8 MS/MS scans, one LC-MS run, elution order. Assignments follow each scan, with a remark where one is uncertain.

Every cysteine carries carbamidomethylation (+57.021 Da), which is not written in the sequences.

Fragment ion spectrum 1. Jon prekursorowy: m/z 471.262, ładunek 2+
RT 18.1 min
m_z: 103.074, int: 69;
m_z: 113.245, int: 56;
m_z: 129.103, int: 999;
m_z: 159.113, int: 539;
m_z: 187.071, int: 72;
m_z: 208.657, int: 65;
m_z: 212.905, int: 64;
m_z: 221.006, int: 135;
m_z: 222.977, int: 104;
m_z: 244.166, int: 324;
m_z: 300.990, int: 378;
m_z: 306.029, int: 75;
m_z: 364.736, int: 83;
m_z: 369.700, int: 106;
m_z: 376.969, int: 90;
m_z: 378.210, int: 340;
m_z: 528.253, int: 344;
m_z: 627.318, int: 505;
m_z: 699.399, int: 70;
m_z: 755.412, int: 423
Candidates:
- SVKVEHSR: 90%
Calculated monoisotopic mass: 940.5090 Da
Precursor neutral mass: 940.509 Da
Matched peaks:
m_z: 103.074, int: 69, id: unassigned;
m_z: 113.245, int: 56, id: unassigned;
m_z: 129.103, int: 999, id: unassigned;
m_z: 159.113, int: 539, id: a2;
m_z: 187.071, int: 72, id: unassigned;
m_z: 208.657, int: 65, id: unassigned;
m_z: 212.905, int: 64, id: unassigned;
m_z: 221.006, int: 135, id: unassigned;
m_z: 222.977, int: 104, id: unassigned;
m_z: 244.166, int: 324, id: unassigned;
m_z: 300.990, int: 378, id: unassigned;
m_z: 306.029, int: 75, id: unassigned;
m_z: 364.736, int: 83, id: unassigned;
m_z: 369.700, int: 106, id: y6-NH3^2;
m_z: 376.969, int: 90, id: unassigned;
m_z: 378.210, int: 340, id: y6^2;
m_z: 528.253, int: 344, id: y4;
m_z: 627.318, int: 505, id: y5;
m_z: 699.399, int: 70, id: unassigned;
m_z: 755.412, int: 423, id: y6

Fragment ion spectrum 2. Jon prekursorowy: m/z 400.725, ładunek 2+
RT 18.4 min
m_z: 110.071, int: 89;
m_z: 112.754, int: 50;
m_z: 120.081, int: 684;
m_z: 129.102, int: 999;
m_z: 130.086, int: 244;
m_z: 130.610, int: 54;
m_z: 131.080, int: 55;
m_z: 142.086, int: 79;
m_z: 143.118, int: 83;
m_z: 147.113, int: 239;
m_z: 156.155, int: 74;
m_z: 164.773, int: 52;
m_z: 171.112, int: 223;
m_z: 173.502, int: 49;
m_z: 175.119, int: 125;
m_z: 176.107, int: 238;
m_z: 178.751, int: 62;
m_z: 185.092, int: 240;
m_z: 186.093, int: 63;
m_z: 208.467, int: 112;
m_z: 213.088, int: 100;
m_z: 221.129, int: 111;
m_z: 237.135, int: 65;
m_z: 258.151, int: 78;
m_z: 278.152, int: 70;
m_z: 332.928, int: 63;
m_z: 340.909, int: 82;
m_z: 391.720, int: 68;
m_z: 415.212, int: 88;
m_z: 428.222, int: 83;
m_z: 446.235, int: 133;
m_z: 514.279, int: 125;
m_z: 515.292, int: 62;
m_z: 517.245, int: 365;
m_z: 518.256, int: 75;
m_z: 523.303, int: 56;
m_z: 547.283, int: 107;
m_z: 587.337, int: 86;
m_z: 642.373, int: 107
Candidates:
- GTKVHMK: 99%
Calculated monoisotopic mass: 799.4374 Da
Precursor neutral mass: 799.435 Da
Matched peaks:
m_z: 110.071, int: 89, id: immonium H;
m_z: 112.754, int: 50, id: unassigned;
m_z: 120.081, int: 684, id: unassigned;
m_z: 129.102, int: 999, id: y1-H2O;
m_z: 130.086, int: 244, id: y1-NH3;
m_z: 130.610, int: 54, id: unassigned;
m_z: 131.080, int: 55, id: a2;
m_z: 142.086, int: 79, id: unassigned;
m_z: 143.118, int: 83, id: unassigned;
m_z: 147.113, int: 239, id: y1;
m_z: 156.155, int: 74, id: unassigned;
m_z: 164.773, int: 52, id: unassigned;
m_z: 171.112, int: 223, id: unassigned;
m_z: 173.502, int: 49, id: unassigned;
m_z: 175.119, int: 125, id: unassigned;
m_z: 176.107, int: 238, id: unassigned;
m_z: 178.751, int: 62, id: unassigned;
m_z: 185.092, int: 240, id: unassigned;
m_z: 186.093, int: 63, id: unassigned;
m_z: 208.467, int: 112, id: unassigned;
m_z: 213.088, int: 100, id: unassigned;
m_z: 221.129, int: 111, id: unassigned;
m_z: 237.135, int: 65, id: unassigned;
m_z: 258.151, int: 78, id: unassigned;
m_z: 278.152, int: 70, id: y2;
m_z: 332.928, int: 63, id: unassigned;
m_z: 340.909, int: 82, id: unassigned;
m_z: 391.720, int: 68, id: precursor-H2O^2;
m_z: 415.212, int: 88, id: y3;
m_z: 428.222, int: 83, id: unassigned;
m_z: 446.235, int: 133, id: unassigned;
m_z: 514.279, int: 125, id: y4;
m_z: 515.292, int: 62, id: unassigned;
m_z: 517.245, int: 365, id: unassigned;
m_z: 518.256, int: 75, id: unassigned;
m_z: 523.303, int: 56, id: b5;
m_z: 547.283, int: 107, id: unassigned;
m_z: 587.337, int: 86, id: unassigned;
m_z: 642.373, int: 107, id: y5

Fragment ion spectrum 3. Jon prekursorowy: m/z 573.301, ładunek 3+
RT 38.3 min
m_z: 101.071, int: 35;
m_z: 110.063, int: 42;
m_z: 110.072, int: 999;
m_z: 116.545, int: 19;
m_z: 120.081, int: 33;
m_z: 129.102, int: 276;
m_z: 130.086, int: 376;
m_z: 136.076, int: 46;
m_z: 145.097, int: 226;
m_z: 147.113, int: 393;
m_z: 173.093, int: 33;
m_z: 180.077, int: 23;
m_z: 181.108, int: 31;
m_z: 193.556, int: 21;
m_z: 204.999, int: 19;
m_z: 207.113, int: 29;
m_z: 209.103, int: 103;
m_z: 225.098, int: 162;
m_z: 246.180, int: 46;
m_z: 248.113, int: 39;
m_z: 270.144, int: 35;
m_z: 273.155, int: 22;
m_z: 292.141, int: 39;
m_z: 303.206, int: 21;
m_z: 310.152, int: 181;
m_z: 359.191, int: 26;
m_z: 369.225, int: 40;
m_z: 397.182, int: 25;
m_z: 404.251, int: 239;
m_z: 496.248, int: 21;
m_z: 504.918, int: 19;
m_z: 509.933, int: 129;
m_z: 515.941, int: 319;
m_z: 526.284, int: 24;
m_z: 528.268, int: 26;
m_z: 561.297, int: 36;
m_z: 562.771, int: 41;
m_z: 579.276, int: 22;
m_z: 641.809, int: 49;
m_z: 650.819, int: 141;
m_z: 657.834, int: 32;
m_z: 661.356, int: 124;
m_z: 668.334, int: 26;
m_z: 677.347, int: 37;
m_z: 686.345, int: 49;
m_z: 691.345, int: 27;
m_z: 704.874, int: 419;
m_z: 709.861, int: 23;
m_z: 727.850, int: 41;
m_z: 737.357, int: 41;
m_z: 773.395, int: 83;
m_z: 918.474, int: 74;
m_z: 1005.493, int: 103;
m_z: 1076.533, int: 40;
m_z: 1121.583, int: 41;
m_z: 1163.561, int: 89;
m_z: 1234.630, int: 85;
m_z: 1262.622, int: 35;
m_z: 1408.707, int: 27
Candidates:
- TAHSSLALFRDDTGVK: 99%
Calculated monoisotopic mass: 1716.8795 Da
Precursor neutral mass: 1716.881 Da
Matched peaks:
m_z: 101.071, int: 35, id: unassigned;
m_z: 110.063, int: 42, id: unassigned;
m_z: 110.072, int: 999, id: immonium H;
m_z: 116.545, int: 19, id: unassigned;
m_z: 120.081, int: 33, id: immonium F;
m_z: 129.102, int: 276, id: y1-H2O;
m_z: 130.086, int: 376, id: y1-NH3;
m_z: 136.076, int: 46, id: unassigned;
m_z: 145.097, int: 226, id: a2;
m_z: 147.113, int: 393, id: y1;
m_z: 173.093, int: 33, id: b2;
m_z: 180.077, int: 23, id: unassigned;
m_z: 181.108, int: 31, id: internal AH-CO;
m_z: 193.556, int: 21, id: unassigned;
m_z: 204.999, int: 19, id: unassigned;
m_z: 207.113, int: 29, id: unassigned;
m_z: 209.103, int: 103, id: internal AH;
m_z: 225.098, int: 162, id: internal HS;
m_z: 246.180, int: 46, id: y2;
m_z: 248.113, int: 39, id: unassigned;
m_z: 270.144, int: 35, id: unassigned;
m_z: 273.155, int: 22, id: unassigned;
m_z: 292.141, int: 39, id: b3-H2O;
m_z: 303.206, int: 21, id: y3;
m_z: 310.152, int: 181, id: b3;
m_z: 359.191, int: 26, id: internal SSLA;
m_z: 369.225, int: 40, id: unassigned;
m_z: 397.182, int: 25, id: b4;
m_z: 404.251, int: 239, id: y4;
m_z: 496.248, int: 21, id: unassigned;
m_z: 504.918, int: 19, id: unassigned;
m_z: 509.933, int: 129, id: unassigned;
m_z: 515.941, int: 319, id: y14^3;
m_z: 526.284, int: 24, id: unassigned;
m_z: 528.268, int: 26, id: unassigned;
m_z: 561.297, int: 36, id: y10^2;
m_z: 562.771, int: 41, id: unassigned;
m_z: 579.276, int: 22, id: unassigned;
m_z: 641.809, int: 49, id: unassigned;
m_z: 650.819, int: 141, id: unassigned;
m_z: 657.834, int: 32, id: b12^2;
m_z: 661.356, int: 124, id: y12^2;
m_z: 668.334, int: 26, id: b7;
m_z: 677.347, int: 37, id: unassigned;
m_z: 686.345, int: 49, id: unassigned;
m_z: 691.345, int: 27, id: unassigned;
m_z: 704.874, int: 419, id: y13^2;
m_z: 709.861, int: 23, id: unassigned;
m_z: 727.850, int: 41, id: b14-H2O^2;
m_z: 737.357, int: 41, id: unassigned;
m_z: 773.395, int: 83, id: y14^2;
m_z: 918.474, int: 74, id: unassigned;
m_z: 1005.493, int: 103, id: unassigned;
m_z: 1076.533, int: 40, id: unassigned;
m_z: 1121.583, int: 41, id: y10;
m_z: 1163.561, int: 89, id: unassigned;
m_z: 1234.630, int: 85, id: unassigned;
m_z: 1262.622, int: 35, id: unassigned;
m_z: 1408.707, int: 27, id: unassigned

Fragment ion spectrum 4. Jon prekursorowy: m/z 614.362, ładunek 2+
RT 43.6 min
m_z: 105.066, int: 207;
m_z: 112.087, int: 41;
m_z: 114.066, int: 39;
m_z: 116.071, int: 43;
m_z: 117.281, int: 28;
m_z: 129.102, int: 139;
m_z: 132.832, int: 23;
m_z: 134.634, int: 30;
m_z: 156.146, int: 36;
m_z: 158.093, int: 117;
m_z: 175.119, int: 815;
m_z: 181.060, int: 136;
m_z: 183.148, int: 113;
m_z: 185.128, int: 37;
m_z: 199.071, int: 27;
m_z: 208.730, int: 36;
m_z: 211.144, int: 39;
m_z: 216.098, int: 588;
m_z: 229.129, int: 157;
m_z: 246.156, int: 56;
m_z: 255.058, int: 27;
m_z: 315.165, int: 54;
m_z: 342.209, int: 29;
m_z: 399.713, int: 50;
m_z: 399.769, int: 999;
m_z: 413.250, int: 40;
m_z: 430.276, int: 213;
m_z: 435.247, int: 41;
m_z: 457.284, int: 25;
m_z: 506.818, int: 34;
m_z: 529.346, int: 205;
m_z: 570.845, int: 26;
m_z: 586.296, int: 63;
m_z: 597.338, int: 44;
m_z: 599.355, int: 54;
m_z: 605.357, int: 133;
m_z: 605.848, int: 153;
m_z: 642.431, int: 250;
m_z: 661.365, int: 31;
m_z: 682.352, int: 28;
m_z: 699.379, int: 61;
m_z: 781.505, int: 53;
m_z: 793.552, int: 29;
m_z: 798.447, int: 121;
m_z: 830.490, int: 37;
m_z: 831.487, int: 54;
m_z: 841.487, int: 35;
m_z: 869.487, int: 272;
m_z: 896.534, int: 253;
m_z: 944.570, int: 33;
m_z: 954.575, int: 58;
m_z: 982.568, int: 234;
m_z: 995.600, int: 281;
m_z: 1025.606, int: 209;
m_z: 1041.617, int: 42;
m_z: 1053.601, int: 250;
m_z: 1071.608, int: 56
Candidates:
- SQVDRLVALAR: 99%
Calculated monoisotopic mass: 1226.7095 Da
Precursor neutral mass: 1226.709 Da
Matched peaks:
m_z: 105.066, int: 207, id: unassigned;
m_z: 112.087, int: 41, id: immonium R-NH3;
m_z: 114.066, int: 39, id: unassigned;
m_z: 116.071, int: 43, id: unassigned;
m_z: 117.281, int: 28, id: unassigned;
m_z: 129.102, int: 139, id: unassigned;
m_z: 132.832, int: 23, id: unassigned;
m_z: 134.634, int: 30, id: unassigned;
m_z: 156.146, int: 36, id: unassigned;
m_z: 158.093, int: 117, id: y1-NH3;
m_z: 175.119, int: 815, id: y1;
m_z: 181.060, int: 136, id: unassigned;
m_z: 183.148, int: 113, id: unassigned;
m_z: 185.128, int: 37, id: internal AL;
m_z: 199.071, int: 27, id: b2-NH3;
m_z: 208.730, int: 36, id: unassigned;
m_z: 211.144, int: 39, id: unassigned;
m_z: 216.098, int: 588, id: b2;
m_z: 229.129, int: 157, id: y2-NH3;
m_z: 246.156, int: 56, id: y2;
m_z: 255.058, int: 27, id: unassigned;
m_z: 315.165, int: 54, id: b3;
m_z: 342.209, int: 29, id: y3-NH3;
m_z: 399.713, int: 50, id: unassigned;
m_z: 399.769, int: 999, id: y7^2;
m_z: 413.250, int: 40, id: y4-NH3;
m_z: 430.276, int: 213, id: y4;
m_z: 435.247, int: 41, id: b8^2;
m_z: 457.284, int: 25, id: y8^2;
m_z: 506.818, int: 34, id: y9^2;
m_z: 529.346, int: 205, id: y5;
m_z: 570.845, int: 26, id: y10^2;
m_z: 586.296, int: 63, id: b5;
m_z: 597.338, int: 44, id: unassigned;
m_z: 599.355, int: 54, id: unassigned;
m_z: 605.357, int: 133, id: precursor-H2O^2;
m_z: 605.848, int: 153, id: precursor-NH3^2;
m_z: 642.431, int: 250, id: y6;
m_z: 661.365, int: 31, id: unassigned;
m_z: 682.352, int: 28, id: b6-NH3;
m_z: 699.379, int: 61, id: b6;
m_z: 781.505, int: 53, id: y7-NH3;
m_z: 793.552, int: 29, id: unassigned;
m_z: 798.447, int: 121, id: b7;
m_z: 830.490, int: 37, id: unassigned;
m_z: 831.487, int: 54, id: unassigned;
m_z: 841.487, int: 35, id: a8;
m_z: 869.487, int: 272, id: b8;
m_z: 896.534, int: 253, id: y8-NH3;
m_z: 944.570, int: 33, id: unassigned;
m_z: 954.575, int: 58, id: a9;
m_z: 982.568, int: 234, id: b9;
m_z: 995.600, int: 281, id: y9-NH3;
m_z: 1025.606, int: 209, id: a10;
m_z: 1041.617, int: 42, id: unassigned;
m_z: 1053.601, int: 250, id: b10;
m_z: 1071.608, int: 56, id: unassigned

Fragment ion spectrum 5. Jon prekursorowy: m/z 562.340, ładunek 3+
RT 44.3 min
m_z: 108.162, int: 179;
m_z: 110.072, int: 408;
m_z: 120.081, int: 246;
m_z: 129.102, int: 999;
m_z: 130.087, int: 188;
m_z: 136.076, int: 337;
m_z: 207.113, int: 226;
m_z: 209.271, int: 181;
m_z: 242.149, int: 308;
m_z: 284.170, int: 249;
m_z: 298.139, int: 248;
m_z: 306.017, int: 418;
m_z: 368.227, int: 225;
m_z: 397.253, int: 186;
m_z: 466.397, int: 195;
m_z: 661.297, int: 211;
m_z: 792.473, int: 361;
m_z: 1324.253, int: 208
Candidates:
- LQKLPAELGPQLLHK: 90%
Calculated monoisotopic mass: 1684.0036 Da
Precursor neutral mass: 1683.998 Da
Matched peaks:
m_z: 108.162, int: 179, id: unassigned;
m_z: 110.072, int: 408, id: immonium H;
m_z: 120.081, int: 246, id: unassigned;
m_z: 129.102, int: 999, id: y1-H2O;
m_z: 130.087, int: 188, id: y1-NH3;
m_z: 136.076, int: 337, id: unassigned;
m_z: 207.113, int: 226, id: unassigned;
m_z: 209.271, int: 181, id: unassigned;
m_z: 242.149, int: 308, id: b2;
m_z: 284.170, int: 249, id: y2;
m_z: 298.139, int: 248, id: internal PAE;
m_z: 306.017, int: 418, id: unassigned;
m_z: 368.227, int: 225, id: y6^2;
m_z: 397.253, int: 186, id: y3;
m_z: 466.397, int: 195, id: unassigned;
m_z: 661.297, int: 211, id: unassigned;
m_z: 792.473, int: 361, id: y7;
m_z: 1324.253, int: 208, id: unassigned

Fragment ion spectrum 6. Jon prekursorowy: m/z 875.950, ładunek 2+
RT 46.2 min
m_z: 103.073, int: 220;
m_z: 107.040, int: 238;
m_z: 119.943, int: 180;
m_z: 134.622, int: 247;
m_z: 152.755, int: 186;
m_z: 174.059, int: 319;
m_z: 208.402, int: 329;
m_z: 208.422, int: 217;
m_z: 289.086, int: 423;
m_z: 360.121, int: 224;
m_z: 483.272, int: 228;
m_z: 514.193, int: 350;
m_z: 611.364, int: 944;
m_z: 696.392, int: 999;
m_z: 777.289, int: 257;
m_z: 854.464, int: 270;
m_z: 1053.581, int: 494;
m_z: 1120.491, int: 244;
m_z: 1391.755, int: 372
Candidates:
- (ac)-MDAPGALAQTAAPGPGRK: 90%
Calculated monoisotopic mass: 1749.8832 Da
Precursor neutral mass: 1749.885 Da
Matched peaks:
m_z: 103.073, int: 220, id: unassigned;
m_z: 107.040, int: 238, id: unassigned;
m_z: 119.943, int: 180, id: unassigned;
m_z: 134.622, int: 247, id: unassigned;
m_z: 152.755, int: 186, id: unassigned;
m_z: 174.059, int: 319, id: b1;
m_z: 208.402, int: 329, id: unassigned;
m_z: 208.422, int: 217, id: unassigned;
m_z: 289.086, int: 423, id: b2;
m_z: 360.121, int: 224, id: b3;
m_z: 483.272, int: 228, id: unassigned;
m_z: 514.193, int: 350, id: b5;
m_z: 611.364, int: 944, id: y6;
m_z: 696.392, int: 999, id: y15^2;
m_z: 777.289, int: 257, id: unassigned;
m_z: 854.464, int: 270, id: unassigned;
m_z: 1053.581, int: 494, id: y11;
m_z: 1120.491, int: 244, id: unassigned;
m_z: 1391.755, int: 372, id: y15

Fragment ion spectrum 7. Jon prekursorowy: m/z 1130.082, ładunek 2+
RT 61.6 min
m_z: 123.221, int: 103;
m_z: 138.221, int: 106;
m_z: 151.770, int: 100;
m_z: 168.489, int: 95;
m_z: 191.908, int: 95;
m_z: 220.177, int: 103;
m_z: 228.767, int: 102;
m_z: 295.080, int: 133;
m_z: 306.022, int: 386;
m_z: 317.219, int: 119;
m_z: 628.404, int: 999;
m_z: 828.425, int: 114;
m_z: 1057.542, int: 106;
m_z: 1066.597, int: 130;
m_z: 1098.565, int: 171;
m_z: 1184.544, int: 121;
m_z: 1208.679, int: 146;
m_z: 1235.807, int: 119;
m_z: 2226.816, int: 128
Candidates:
- M(ox)M(ox)ITSQDVLHSWAVPTLGLK: 60%
Precursor neutral mass: 2258.149 Da
Matched peaks:
m_z: 123.221, int: 103, id: unassigned;
m_z: 138.221, int: 106, id: unassigned;
m_z: 151.770, int: 100, id: unassigned;
m_z: 168.489, int: 95, id: unassigned;
m_z: 191.908, int: 95, id: unassigned;
m_z: 220.177, int: 103, id: unassigned;
m_z: 228.767, int: 102, id: unassigned;
m_z: 295.080, int: 133, id: b2;
m_z: 306.022, int: 386, id: unassigned;
m_z: 317.219, int: 119, id: y3;
m_z: 628.404, int: 999, id: y6;
m_z: 828.425, int: 114, id: unassigned;
m_z: 1057.542, int: 106, id: unassigned;
m_z: 1066.597, int: 130, id: unassigned;
m_z: 1098.565, int: 171, id: unassigned;
m_z: 1184.544, int: 121, id: unassigned;
m_z: 1208.679, int: 146, id: y11;
m_z: 1235.807, int: 119, id: unassigned;
m_z: 2226.816, int: 128, id: unassigned

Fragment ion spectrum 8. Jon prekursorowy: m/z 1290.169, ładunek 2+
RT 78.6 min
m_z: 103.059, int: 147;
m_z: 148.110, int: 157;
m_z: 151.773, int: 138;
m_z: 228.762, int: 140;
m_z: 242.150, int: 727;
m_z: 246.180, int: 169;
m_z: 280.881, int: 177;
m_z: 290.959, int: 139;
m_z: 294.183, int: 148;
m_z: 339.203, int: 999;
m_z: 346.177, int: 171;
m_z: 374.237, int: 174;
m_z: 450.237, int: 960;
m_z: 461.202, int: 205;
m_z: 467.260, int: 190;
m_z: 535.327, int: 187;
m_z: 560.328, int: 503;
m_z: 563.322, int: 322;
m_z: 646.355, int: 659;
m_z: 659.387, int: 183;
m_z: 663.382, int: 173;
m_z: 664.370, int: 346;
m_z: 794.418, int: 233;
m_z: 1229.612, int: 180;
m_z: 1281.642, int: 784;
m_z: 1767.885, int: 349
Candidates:
- QPIQITMPFTDIGTFETVWQVK: 90%
Calculated monoisotopic mass: 2578.3141 Da
Precursor neutral mass: 2578.323 Da
Matched peaks:
m_z: 103.059, int: 147, id: unassigned;
m_z: 148.110, int: 157, id: unassigned;
m_z: 151.773, int: 138, id: unassigned;
m_z: 228.762, int: 140, id: unassigned;
m_z: 242.150, int: 727, id: internal IQ;
m_z: 246.180, int: 169, id: y2;
m_z: 280.881, int: 177, id: unassigned;
m_z: 290.959, int: 139, id: unassigned;
m_z: 294.183, int: 148, id: unassigned;
m_z: 339.203, int: 999, id: b3;
m_z: 346.177, int: 171, id: internal ITM;
m_z: 374.237, int: 174, id: y3;
m_z: 450.237, int: 960, id: b4-NH3;
m_z: 461.202, int: 205, id: internal PFTD;
m_z: 467.260, int: 190, id: b4;
m_z: 535.327, int: 187, id: unassigned;
m_z: 560.328, int: 503, id: y4;
m_z: 563.322, int: 322, id: b5-NH3;
m_z: 646.355, int: 659, id: unassigned;
m_z: 659.387, int: 183, id: y5;
m_z: 663.382, int: 173, id: b6-H2O;
m_z: 664.370, int: 346, id: b6-NH3;
m_z: 794.418, int: 233, id: b7-H2O;
m_z: 1229.612, int: 180, id: unassigned;
m_z: 1281.642, int: 784, id: precursor-NH3^2;
m_z: 1767.885, int: 349, id: y15

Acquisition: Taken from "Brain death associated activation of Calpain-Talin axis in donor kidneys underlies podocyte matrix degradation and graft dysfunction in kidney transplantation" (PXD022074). This one is from Homo sapiens. Conditions of this sample: run type: fraction series; material: kidney cortex biopsy, pooled; fraction: gel slice 20. Proteins were proteolysed with trypsin. The peptides were measured on Q Exactive HF.